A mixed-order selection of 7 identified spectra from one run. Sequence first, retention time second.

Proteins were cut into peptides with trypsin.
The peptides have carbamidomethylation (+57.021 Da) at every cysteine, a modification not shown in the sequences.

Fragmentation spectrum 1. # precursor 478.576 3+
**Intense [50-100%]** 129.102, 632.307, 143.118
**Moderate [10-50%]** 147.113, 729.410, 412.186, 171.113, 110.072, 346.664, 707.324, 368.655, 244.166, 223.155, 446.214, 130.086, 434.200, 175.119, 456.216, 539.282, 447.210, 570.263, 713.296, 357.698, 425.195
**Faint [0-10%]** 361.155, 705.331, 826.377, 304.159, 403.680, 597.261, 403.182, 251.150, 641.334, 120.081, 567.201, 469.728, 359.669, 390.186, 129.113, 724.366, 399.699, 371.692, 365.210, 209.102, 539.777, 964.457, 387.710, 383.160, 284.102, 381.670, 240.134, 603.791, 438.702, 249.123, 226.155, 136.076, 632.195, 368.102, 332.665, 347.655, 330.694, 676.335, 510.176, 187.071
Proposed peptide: AVGEIEKHHEER, secure, 99%
Fragment ions: 110.072 (immonium H), 129.113 (immonium R), 143.118 (a2), 171.113 (b2), 175.119 (y1), 304.159 (y2), 539.282 (y8++), 570.263 (y4), 603.791 (y9++), 632.307 (y10++), 707.324 (y5), 964.457 (y7)
Recorded at 9.5 min

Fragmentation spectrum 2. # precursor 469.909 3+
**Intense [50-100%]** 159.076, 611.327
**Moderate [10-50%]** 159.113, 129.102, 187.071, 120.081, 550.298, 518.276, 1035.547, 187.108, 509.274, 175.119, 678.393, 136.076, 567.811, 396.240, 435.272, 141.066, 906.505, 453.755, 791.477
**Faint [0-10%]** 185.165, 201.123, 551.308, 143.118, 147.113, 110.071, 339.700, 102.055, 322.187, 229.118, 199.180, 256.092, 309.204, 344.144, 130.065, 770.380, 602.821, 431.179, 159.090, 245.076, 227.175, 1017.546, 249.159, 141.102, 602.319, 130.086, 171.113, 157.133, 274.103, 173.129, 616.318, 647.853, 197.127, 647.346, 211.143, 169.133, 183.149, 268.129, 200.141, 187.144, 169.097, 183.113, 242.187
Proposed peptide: DASVEDLKDLFR, secure, 99%
Fragment ions: 102.055 (immonium E), 120.081 (immonium F), 159.076 (a2), 159.113 (internal SV-CO), 169.097 (internal SV-H2O), 175.119 (y1), 187.071 (b2), 187.108 (internal SV), 201.123 (internal VE-CO), 229.118 (internal VE), 242.187 (internal LK), 245.076 (internal ED), 256.092 (b3-H2O), 274.103 (b3), 322.187 (y2), 339.700 (y5++), 344.144 (internal VED), 396.240 (y6++), 431.179 (internal SVED), 435.272 (y3), 453.755 (y7++), 509.274 (y8-H2O++), 518.276 (y8++), 550.298 (y4), 567.811 (y9++), 602.319 (y10-H2O++), 611.327 (y10++), 678.393 (y5), 791.477 (y6), 906.505 (y7), 1035.547 (y8)
Recorded at 102.1 min

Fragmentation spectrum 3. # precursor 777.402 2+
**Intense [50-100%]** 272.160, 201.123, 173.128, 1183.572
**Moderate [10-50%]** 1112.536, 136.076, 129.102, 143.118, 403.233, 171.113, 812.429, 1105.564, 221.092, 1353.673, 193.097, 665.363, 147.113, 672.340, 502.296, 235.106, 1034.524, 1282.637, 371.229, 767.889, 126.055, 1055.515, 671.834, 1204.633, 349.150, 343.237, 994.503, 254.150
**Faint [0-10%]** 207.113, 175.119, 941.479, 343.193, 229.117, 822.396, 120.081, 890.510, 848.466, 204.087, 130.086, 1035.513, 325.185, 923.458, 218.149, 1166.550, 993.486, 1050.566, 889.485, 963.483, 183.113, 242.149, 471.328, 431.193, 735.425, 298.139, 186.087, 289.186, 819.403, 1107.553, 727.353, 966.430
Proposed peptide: TVAVAGNEFYVNAAK, secure, 99%
Fragment ions: 120.081 (immonium F), 129.102 (y1-H2O), 130.086 (y1-NH3), 136.076 (immonium Y), 143.118 (internal VA-CO), 147.113 (y1), 171.113 (internal VA), 173.128 (a2), 183.113 (b2-H2O), 186.087 (internal NA), 201.123 (b2), 218.149 (y2), 242.149 (internal AVA), 254.150 (b3-H2O), 272.160 (b3), 289.186 (y3), 371.229 (b4), 403.233 (y4), 502.296 (y5), 665.363 (y6), 812.429 (y7), 923.458 (y8-H2O), 941.479 (y8), 1055.515 (y9), 1112.536 (y10), 1166.550 (y11-NH3), 1183.572 (y11), 1282.637 (y12), 1353.673 (y13)
Recorded at 71.9 min

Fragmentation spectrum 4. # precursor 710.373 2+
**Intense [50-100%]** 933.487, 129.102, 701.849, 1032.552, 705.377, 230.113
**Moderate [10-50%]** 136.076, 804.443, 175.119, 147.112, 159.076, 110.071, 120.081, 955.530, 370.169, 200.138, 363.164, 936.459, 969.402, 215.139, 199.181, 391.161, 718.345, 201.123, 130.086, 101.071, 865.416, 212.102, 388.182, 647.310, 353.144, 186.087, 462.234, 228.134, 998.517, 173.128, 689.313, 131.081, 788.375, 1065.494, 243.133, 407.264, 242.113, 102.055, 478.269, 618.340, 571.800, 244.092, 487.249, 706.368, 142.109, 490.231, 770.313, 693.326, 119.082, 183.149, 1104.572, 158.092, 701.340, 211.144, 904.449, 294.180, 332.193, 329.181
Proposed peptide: SATQVEVSATDAIK, secure, 99%
Fragment ions: 101.071 (immonium Q), 102.055 (immonium E), 129.102 (y1-H2O), 130.086 (y1-NH3), 131.081 (a2), 147.112 (y1), 159.076 (b2), 242.113 (b3-H2O), 329.181 (internal TQV), 370.169 (b4-H2O), 388.182 (b4), 487.249 (b5), 571.800 (y11-H2O++), 618.340 (y6), 701.849 (precursor-NH3++), 705.377 (y7), 804.443 (y8), 933.487 (y9), 1032.552 (y10)
Recorded at 55.8 min

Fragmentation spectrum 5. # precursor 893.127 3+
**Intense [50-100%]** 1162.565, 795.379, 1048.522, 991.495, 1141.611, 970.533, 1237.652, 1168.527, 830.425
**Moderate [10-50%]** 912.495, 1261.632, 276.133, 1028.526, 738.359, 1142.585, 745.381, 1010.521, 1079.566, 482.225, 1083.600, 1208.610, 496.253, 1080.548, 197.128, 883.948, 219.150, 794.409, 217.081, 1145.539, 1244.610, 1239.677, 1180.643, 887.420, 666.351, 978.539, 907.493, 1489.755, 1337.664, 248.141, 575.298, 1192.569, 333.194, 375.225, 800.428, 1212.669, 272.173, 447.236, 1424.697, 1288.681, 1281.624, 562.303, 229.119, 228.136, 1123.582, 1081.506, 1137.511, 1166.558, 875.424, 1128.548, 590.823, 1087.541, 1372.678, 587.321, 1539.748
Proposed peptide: SEIAKTEAPTLFQVNGPVGYQNWK, secure, 99%
Fragment ions: 197.128 (internal PV), 217.081 (b2), 228.136 (internal QV), 248.141 (internal FQ-CO), 276.133 (internal FQ), 333.194 (y2), 447.236 (y3), 496.253 (y8++), 562.303 (b11-H2O++), 575.298 (y4), 587.321 (internal PTLFQ), 738.359 (y5), 795.379 (y6), 830.425 (b8), 883.948 (b17-NH3++), 991.495 (y8), 1010.521 (b10-H2O), 1028.526 (b10), 1048.522 (y9), 1141.611 (b11), 1145.539 (y10-NH3), 1162.565 (y10), 1244.610 (y11-NH3), 1261.632 (y11), 1288.681 (b12), 1372.678 (y12-NH3)
Recorded at 97.6 min

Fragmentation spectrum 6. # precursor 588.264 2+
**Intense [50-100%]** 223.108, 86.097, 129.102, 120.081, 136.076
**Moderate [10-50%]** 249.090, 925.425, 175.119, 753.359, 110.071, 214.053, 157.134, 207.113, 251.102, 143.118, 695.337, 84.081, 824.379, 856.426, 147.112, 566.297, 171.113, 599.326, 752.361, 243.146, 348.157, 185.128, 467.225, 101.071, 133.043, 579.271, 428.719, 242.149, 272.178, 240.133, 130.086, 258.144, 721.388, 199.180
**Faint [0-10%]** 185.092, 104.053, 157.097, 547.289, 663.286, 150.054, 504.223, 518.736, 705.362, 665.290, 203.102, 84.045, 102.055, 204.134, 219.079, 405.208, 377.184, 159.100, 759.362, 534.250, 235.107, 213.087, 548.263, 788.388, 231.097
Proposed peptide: SYTEEVYER, secure, 99%
Fragment ions: 84.045 (immonium E-H2O), 102.055 (immonium E), 136.076 (immonium Y), 175.119 (y1), 223.108 (a2), 251.102 (b2), 467.225 (y3), 566.297 (y4), 695.337 (y5), 824.379 (y6), 925.425 (y7)
Recorded at 41.4 min

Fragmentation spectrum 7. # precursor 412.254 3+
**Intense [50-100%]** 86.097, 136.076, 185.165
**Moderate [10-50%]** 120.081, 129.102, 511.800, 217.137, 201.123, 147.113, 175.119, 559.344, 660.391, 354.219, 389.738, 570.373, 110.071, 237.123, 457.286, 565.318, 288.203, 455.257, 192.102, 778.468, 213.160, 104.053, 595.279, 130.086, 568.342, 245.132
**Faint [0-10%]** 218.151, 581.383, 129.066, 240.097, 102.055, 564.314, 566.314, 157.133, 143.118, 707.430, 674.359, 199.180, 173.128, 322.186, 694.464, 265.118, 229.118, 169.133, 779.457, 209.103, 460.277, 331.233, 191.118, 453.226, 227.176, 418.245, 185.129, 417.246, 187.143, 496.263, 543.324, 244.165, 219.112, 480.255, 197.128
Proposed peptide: VILMAHLGRPK, secure, 99%
Fragment ions: 86.097 (immonium L/I), 104.053 (immonium M), 110.071 (immonium H), 129.102 (y1-H2O), 130.086 (y1-NH3), 147.113 (y1), 185.165 (a2), 199.180 (internal IL-CO), 209.103 (internal AH), 213.160 (b2), 217.137 (internal LM-CO), 227.176 (internal IL), 244.165 (y2), 245.132 (internal LM), 322.186 (internal AHL), 354.219 (y6++), 389.738 (b7++), 418.245 (b8++), 453.226 (internal LMAH), 455.257 (y8++), 457.286 (b4), 511.800 (y9++), 568.342 (y10++), 570.373 (y5), 707.430 (y6), 778.468 (b7)
Recorded at 42.4 min